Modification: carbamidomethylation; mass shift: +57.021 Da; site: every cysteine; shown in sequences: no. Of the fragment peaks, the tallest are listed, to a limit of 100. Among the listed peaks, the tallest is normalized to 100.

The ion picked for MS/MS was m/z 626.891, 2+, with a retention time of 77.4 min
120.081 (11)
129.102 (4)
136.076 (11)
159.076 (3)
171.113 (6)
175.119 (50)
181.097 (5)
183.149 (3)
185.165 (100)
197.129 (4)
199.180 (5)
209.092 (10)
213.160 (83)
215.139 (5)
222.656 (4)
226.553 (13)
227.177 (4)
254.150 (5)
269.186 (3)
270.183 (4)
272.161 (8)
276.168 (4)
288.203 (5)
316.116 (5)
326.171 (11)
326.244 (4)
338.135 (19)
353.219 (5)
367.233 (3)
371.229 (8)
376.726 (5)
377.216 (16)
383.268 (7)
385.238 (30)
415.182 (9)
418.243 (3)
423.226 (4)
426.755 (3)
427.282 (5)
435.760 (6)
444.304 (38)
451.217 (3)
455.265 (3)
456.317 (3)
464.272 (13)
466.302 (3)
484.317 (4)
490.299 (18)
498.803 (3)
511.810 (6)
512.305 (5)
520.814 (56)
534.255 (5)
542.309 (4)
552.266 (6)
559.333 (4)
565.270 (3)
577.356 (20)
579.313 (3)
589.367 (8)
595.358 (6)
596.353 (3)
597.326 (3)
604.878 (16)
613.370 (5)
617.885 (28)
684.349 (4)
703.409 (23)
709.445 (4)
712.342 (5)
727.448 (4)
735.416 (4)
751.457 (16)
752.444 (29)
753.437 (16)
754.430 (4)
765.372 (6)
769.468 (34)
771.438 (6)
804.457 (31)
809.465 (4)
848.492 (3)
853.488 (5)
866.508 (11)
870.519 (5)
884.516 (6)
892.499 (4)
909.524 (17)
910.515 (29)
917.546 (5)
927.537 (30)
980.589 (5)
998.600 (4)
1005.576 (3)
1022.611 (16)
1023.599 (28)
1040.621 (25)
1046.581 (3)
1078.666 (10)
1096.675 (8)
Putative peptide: VIIGTPIDLRR [99%]
Modifications: none | Share of listed intensity explained: 66% | Cleavages seen: 8 of 10 | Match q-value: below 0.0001 | Taxon: Fervidobacterium pennivorans
Matched peaks: 175.119 y(1) +R, 444.304 y(3) +LR, 559.333 y(4) +D, 769.468 y(6) +PI, 385.238 y(6)²⁺, 870.519 y(7) +T, 435.760 y(7)²⁺, 927.537 y(8) +G, 464.272 y(8)²⁺, 1040.621 y(9) +I, 520.814 y(9)²⁺, 577.356 y(10)²⁺ +I, 213.160 b(2) +VI, 326.244 b(3) +I, 383.268 b(4) +G, 484.317 b(5) +T, 1078.666 b(10), 427.282 y(3)-NH3, 542.309 y(4)-NH3, 751.457 y(6)-H2O, 752.444 y(6)-NH3, 376.726 y(6)-NH3²⁺, 853.488 y(7)-NH3, 426.755 y(7)-H2O²⁺, 909.524 y(8)-H2O, 910.515 y(8)-NH3, 455.265 y(8)-H2O²⁺, 1022.611 y(9)-H2O, 1023.599 y(9)-NH3, 511.810 y(9)-H2O²⁺, 512.305 y(9)-NH3²⁺, 466.302 b(5)-H2O, 185.165 a(2), 456.317 a(5), 617.885 prec-H2O²⁺, 159.076 int(GT), 171.113 int(IG), 199.180 int(II-CO), 227.177 int(II), 254.150 int(IGT-H2O), 272.161 int(IGT), 326.171 int(PID), 595.358 int(PIDLR)

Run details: Organism: Fervidobacterium pennivorans DSM 9078. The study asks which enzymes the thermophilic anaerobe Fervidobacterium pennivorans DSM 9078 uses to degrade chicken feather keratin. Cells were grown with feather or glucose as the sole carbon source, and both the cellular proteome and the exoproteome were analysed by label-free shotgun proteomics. Proteins were cut into peptides with trypsin. Acquired on Orbitrap Exploris 480.